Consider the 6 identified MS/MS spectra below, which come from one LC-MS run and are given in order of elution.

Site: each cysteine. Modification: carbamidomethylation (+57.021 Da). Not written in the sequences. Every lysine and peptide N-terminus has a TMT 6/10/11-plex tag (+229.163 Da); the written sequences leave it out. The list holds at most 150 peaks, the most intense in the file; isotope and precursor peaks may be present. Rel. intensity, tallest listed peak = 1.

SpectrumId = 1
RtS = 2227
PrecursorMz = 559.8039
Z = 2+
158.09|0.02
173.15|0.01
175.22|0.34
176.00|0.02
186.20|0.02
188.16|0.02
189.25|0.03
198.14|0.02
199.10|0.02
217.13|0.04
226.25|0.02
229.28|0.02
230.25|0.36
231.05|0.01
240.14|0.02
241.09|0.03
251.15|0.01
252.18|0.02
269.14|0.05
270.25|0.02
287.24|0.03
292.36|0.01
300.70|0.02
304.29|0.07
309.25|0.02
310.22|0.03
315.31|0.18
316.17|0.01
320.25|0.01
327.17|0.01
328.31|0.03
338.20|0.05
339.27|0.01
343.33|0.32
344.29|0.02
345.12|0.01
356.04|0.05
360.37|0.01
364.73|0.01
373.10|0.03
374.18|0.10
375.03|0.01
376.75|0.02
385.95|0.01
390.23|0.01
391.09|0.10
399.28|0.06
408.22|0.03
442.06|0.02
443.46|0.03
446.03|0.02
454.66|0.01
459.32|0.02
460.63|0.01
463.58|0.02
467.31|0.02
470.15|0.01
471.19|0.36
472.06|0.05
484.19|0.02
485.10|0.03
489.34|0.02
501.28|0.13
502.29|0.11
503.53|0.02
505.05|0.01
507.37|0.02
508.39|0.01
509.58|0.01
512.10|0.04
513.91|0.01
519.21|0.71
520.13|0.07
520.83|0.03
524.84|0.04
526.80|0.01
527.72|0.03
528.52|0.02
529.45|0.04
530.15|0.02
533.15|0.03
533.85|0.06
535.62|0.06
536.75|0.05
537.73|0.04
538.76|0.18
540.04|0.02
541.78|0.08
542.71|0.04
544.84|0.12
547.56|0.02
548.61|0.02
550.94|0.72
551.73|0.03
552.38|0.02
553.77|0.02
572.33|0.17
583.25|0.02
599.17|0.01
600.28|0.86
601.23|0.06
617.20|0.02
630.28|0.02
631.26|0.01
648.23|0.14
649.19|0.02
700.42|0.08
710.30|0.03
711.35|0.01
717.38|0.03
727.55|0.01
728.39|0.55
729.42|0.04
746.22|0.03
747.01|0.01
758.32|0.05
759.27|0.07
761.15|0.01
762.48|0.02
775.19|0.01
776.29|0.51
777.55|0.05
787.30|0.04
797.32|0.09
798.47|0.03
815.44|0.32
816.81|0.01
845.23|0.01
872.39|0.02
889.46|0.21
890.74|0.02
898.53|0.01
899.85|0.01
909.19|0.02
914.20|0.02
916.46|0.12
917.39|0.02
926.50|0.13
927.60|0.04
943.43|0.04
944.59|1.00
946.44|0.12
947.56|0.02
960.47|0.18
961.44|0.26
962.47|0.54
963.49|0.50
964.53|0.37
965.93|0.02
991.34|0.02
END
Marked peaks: y1 175.22, y3 391.09, y4 519.21, y5 648.23, y6 776.29, b1 343.33, b2 471.19, b3 600.28, b4 728.39, b5 815.44, b6 944.59, y1-NH3 158.09, y3-H2O 373.10, y3-NH3 374.18, y4-H2O 501.28, y5-H2O 630.28, y6-H2O 758.32, y6-NH3 759.27, b3-NH3 583.25, b4-H2O 710.30, b5-H2O 797.32, b6-H2O 926.50, a1 315.31, a3 572.33, a4 700.42, a6 916.46, precursor-H2O²⁺ 550.94, y3-NH3 isotope 375.03, b2 isotope 472.06, y4 isotope 520.13, b3 isotope 601.23, y5 isotope 649.19, b4 isotope 729.42, b6-H2O isotope 927.60
Peptide: LQEQSER
Chance of being right: 99%
Precursor error: +0.2 ppm
Explained intensity: 58%

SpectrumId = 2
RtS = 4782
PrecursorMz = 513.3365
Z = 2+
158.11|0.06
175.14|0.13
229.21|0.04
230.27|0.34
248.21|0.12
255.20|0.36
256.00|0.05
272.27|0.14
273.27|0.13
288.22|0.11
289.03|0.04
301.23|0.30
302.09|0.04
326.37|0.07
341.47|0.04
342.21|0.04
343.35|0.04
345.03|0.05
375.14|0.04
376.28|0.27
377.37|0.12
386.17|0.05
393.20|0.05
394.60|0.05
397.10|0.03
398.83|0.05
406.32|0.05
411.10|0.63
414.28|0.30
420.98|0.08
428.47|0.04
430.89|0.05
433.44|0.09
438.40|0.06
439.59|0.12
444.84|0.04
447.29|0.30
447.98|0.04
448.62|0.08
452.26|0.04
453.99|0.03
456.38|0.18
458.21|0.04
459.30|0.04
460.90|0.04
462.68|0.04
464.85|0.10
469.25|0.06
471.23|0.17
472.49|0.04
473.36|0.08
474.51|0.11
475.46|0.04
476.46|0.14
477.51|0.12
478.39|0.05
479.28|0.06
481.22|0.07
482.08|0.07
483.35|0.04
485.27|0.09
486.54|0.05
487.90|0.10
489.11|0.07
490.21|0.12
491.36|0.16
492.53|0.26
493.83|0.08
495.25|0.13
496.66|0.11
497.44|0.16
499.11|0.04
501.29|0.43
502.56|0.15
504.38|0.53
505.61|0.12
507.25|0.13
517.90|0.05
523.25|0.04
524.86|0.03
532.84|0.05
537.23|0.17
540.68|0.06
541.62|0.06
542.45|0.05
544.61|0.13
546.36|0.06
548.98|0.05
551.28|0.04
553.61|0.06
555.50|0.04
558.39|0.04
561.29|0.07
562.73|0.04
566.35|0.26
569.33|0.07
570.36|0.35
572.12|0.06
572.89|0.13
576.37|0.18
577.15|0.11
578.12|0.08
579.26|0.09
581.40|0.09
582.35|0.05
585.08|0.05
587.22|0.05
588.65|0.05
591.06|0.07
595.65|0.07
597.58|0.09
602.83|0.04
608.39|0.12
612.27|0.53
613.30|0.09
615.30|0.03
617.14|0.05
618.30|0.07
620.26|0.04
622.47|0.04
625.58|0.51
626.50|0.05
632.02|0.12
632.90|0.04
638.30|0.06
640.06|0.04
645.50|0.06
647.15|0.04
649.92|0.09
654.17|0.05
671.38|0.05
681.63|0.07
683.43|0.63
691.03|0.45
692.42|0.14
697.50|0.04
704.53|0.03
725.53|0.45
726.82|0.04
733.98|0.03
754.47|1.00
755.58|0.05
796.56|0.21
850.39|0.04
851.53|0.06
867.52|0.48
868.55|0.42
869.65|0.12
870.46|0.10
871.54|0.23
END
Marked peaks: y1 175.14, y2 272.27, y4 456.38, y6 612.27, y7 725.53, b1 301.23, b2 414.28, b3 471.23, b4 570.36, b5 683.43, b6 754.47, b7 851.53, y1-NH3 158.11, precursor-H2O²⁺ 504.38, y6 isotope 613.30, b6 isotope 755.58
Peptide: AIGVLAPR
Chance of being right: 99%
Precursor error: -1.1 ppm
Explained intensity: 27%

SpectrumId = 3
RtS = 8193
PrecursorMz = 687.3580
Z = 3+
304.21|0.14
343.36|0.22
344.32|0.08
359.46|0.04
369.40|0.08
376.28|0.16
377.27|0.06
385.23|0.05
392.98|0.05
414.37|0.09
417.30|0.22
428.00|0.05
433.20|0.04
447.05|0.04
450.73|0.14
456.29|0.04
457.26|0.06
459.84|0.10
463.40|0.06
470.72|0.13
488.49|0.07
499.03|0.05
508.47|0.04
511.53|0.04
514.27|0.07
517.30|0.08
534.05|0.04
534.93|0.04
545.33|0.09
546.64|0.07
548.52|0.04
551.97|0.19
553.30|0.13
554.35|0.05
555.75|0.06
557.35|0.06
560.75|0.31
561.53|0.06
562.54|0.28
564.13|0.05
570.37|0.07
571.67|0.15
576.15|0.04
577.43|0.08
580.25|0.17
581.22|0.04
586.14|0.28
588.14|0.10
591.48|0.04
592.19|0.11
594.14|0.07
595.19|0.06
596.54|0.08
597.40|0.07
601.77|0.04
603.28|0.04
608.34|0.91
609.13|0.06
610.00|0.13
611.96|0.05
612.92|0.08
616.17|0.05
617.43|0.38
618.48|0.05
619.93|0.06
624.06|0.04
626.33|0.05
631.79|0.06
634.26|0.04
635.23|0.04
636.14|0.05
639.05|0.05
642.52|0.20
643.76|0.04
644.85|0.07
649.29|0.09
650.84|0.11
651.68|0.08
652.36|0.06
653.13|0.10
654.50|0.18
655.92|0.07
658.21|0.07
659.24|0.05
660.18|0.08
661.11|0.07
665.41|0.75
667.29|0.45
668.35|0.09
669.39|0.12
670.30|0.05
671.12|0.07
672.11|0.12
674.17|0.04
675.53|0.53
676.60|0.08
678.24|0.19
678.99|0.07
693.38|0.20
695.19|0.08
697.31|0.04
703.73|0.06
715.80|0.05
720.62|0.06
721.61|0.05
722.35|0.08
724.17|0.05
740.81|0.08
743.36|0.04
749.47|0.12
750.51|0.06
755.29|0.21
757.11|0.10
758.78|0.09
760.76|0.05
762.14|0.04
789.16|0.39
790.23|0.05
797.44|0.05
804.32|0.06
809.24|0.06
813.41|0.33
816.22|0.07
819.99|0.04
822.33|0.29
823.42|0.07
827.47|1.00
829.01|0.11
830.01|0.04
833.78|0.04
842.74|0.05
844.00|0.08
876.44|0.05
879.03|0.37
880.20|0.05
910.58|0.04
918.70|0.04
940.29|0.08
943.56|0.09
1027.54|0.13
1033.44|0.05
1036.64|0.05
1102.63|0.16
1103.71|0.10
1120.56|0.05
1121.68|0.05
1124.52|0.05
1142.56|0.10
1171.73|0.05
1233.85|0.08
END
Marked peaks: y2 304.21, y3 417.30, y4 580.25, y5 667.29, y6 827.47, y6²⁺ 414.37, y7²⁺ 470.72, y8 1027.54, y9 1142.56, y9²⁺ 571.67, b1 343.36, b3 553.30, b4 654.50, b6 918.70, b8 1120.56, b8²⁺ 560.75, b9 1233.85, b9²⁺ 617.43, b11²⁺ 740.81, b12²⁺ 822.33, b13²⁺ 879.03, b14²⁺ 943.56, y5-H2O 649.29, b8-H2O²⁺ 551.97, b9-H2O²⁺ 608.34, b12-H2O²⁺ 813.41, b3 isotope 554.35, y4 isotope 581.22, y5 isotope 668.35
Peptide: IPLTTYDSICSYIER
Chance of being right: 99%
Precursor error: +1.1 ppm
Explained intensity: 39%

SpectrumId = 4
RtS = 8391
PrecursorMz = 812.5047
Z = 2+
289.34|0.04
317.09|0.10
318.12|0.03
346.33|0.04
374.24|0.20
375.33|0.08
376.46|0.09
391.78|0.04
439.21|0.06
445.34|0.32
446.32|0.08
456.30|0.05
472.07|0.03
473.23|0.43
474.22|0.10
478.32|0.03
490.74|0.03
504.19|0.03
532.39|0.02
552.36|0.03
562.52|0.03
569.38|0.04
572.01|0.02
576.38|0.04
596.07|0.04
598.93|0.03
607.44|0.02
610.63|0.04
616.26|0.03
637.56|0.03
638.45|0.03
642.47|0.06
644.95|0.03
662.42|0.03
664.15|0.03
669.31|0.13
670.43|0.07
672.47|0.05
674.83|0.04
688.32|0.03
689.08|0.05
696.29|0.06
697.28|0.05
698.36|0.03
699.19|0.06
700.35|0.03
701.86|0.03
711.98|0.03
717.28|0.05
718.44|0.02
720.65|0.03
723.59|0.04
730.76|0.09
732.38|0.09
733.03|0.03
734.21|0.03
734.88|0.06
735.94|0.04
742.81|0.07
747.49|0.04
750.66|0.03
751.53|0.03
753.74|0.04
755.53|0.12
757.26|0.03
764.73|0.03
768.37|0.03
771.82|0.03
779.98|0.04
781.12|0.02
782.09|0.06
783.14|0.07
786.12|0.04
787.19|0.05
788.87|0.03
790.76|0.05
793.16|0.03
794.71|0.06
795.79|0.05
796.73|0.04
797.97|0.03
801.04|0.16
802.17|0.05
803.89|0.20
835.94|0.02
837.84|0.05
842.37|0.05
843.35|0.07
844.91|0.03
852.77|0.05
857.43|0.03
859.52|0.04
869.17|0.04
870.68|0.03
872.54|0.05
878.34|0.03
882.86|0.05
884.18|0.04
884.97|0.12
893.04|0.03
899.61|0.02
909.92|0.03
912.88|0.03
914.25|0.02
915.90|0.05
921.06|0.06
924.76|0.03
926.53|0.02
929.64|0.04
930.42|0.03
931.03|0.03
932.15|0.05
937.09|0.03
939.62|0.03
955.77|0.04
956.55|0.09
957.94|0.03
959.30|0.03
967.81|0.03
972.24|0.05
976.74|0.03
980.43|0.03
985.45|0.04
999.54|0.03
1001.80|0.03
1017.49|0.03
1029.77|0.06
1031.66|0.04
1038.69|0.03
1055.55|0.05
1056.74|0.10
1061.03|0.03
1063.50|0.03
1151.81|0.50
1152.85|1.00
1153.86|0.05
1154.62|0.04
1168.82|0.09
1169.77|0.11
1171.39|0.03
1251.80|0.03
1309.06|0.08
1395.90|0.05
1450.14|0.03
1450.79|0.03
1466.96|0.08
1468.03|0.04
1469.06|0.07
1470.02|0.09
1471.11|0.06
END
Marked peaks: y4 456.30, y5 569.38, y7 755.53, y11 1151.81, b1 317.09, b2 374.24, b3 473.23, b5 669.31, b8 956.55, b9 1055.55, b10 1168.82, a2 346.33, a3 445.34, b3 isotope 474.22, b5 isotope 670.43
Peptide: SGVPVLSSVLPALR
Chance of being right: 99%
Precursor error: +1.6 ppm
Explained intensity: 25%

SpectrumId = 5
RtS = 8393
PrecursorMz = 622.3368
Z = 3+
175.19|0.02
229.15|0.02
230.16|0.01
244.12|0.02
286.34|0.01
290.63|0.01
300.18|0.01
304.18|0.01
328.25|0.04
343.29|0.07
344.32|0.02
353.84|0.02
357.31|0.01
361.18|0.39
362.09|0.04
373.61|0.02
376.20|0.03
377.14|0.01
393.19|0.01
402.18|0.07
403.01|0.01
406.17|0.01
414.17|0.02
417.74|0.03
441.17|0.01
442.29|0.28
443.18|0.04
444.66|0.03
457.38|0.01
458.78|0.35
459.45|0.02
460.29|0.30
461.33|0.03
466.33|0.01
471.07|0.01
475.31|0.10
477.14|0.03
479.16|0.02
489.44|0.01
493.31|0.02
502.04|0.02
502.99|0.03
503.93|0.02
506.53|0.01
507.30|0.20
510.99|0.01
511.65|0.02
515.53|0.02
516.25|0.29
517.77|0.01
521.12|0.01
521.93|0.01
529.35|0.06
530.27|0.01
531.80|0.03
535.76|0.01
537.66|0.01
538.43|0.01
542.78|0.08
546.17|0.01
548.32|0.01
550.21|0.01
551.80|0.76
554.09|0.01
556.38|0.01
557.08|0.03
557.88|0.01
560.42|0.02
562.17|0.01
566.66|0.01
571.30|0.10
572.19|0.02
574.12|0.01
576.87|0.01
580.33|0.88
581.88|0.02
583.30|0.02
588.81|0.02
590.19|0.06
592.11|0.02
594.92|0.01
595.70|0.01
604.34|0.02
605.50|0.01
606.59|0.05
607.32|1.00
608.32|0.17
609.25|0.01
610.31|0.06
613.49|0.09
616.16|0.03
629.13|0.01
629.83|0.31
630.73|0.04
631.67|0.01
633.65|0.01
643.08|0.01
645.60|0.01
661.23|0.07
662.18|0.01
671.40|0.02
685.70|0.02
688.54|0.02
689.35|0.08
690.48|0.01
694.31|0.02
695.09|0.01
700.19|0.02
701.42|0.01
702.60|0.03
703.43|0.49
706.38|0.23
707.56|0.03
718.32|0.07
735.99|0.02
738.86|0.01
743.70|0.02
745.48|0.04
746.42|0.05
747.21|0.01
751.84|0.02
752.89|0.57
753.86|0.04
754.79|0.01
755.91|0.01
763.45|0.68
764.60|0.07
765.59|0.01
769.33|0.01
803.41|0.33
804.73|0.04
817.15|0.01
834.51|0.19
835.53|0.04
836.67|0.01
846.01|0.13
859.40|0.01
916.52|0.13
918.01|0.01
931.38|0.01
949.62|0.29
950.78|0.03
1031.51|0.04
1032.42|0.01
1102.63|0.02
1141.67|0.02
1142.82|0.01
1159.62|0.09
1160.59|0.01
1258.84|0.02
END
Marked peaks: y2 361.18, y3 460.29, y4 607.32, y5 706.38, y6 763.45, y7 834.51, y7²⁺ 417.74, y8 949.62, y8²⁺ 475.31, y9²⁺ 531.80, y11²⁺ 588.81, b1 343.29, b2 442.29, b3 529.35, b6 803.41, b7 916.52, b7²⁺ 458.78, b8 1031.51, b8²⁺ 516.25, b9²⁺ 551.80, b10 1159.62, b10²⁺ 580.33, b11²⁺ 629.83, b12²⁺ 703.43, b13²⁺ 752.89, b14²⁺ 846.01, y6-H2O 745.48, b8-H2O²⁺ 507.30, b9-H2O²⁺ 542.78, b10-H2O 1141.67, b10-H2O²⁺ 571.30, y2 isotope 362.09, b2 isotope 443.18, y3 isotope 461.33, b3 isotope 530.27, y4 isotope 608.32, y5 isotope 707.56, y6 isotope 764.60, y7 isotope 835.53, y8 isotope 950.78, b8 isotope 1032.42, b10-H2O isotope 1142.82, b10 isotope 1160.59
Peptide: LVSCGGLDAGVFVWR
Chance of being right: 99%
Precursor error: +0.9 ppm
Explained intensity: 81%

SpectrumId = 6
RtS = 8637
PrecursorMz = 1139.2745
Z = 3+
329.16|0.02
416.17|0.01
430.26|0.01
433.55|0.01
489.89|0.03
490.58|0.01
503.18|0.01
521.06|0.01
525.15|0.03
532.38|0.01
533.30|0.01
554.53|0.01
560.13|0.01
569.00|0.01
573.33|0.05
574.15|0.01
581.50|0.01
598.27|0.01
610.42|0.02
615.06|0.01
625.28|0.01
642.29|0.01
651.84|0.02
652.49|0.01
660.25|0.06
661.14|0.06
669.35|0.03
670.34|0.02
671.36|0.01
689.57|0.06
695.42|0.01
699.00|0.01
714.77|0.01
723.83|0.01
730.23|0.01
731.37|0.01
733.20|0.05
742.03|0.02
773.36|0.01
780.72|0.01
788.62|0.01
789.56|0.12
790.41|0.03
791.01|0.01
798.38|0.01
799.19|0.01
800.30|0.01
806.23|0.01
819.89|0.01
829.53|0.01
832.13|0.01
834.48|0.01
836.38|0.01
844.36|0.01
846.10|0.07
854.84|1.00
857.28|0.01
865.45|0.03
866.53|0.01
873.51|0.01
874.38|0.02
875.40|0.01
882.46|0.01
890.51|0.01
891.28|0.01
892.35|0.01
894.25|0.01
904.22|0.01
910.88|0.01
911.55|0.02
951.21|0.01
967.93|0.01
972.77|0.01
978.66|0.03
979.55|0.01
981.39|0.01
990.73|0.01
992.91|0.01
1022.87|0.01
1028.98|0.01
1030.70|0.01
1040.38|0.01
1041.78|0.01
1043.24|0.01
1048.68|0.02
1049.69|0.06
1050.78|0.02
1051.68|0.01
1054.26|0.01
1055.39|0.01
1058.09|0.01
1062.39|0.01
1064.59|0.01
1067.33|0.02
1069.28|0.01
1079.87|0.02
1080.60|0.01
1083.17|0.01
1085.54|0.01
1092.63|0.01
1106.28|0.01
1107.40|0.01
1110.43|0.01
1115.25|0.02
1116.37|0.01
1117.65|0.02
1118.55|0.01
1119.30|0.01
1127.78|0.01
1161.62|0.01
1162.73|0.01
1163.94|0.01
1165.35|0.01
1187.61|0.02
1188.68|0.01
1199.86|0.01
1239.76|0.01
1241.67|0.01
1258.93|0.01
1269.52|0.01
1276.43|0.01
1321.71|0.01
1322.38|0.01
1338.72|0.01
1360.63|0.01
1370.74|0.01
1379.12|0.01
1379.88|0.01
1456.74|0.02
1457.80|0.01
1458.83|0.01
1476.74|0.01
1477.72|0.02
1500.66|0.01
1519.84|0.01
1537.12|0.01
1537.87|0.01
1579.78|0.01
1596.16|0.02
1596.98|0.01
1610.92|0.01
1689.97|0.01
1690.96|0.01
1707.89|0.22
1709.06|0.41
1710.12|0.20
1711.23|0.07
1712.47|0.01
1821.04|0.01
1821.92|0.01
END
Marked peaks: y5 573.33, y6 660.25, y11 1187.61, y17 1707.89, b5 669.35, b7 865.45, b8 978.66, b8²⁺ 489.89, b9 1049.69, b14²⁺ 742.03, b16 1709.06, b22²⁺ 1115.25, b15-H2O²⁺ 789.56, y17²⁺ or b16²⁺ 854.84, y5 isotope 574.15, b5 isotope 670.34, b7 isotope 866.53, b8 isotope 979.55, b9 isotope 1050.78, y11 isotope 1188.68, b16 isotope 1710.12
Peptide: VPTAAPVLASTTGSLLPPGPTAPTDTISPEDGR
Chance of being right: 90%
Precursor error: -2.0 ppm
Explained intensity: 63%

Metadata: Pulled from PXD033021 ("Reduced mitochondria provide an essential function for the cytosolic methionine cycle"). The biological source of the sample is Paratrimastix pyriformis. The sample: material: cells; tmt channels: differential centrifugation subcellular fractions (LOPIT). Cleavage enzyme: trypsin. Acquisition details: instrument Orbitrap Fusion, fragmentation CID. Fragments were measured at unit resolution, so match them within 0.5 m/z.